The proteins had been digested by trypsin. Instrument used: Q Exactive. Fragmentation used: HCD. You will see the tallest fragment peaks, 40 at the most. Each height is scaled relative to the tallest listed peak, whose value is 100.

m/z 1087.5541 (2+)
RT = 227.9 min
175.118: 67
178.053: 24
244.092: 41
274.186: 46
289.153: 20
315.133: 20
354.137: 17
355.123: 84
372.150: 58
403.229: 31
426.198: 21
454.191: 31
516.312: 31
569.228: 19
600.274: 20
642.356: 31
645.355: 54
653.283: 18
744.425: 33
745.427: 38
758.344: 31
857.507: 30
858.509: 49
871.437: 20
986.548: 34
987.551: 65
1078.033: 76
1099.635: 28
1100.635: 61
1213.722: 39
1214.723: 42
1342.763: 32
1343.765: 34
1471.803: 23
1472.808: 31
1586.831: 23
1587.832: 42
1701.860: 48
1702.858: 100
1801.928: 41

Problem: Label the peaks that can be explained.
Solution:
175.12: y1
645.36: y5
274.19: y2
986.55: y8
744.43: y6
516.31: y4
403.23: y3
857.51: y7
1099.64: y9

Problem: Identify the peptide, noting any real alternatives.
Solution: KDMVDDEELLELVELEVR
Estimated probability: 99%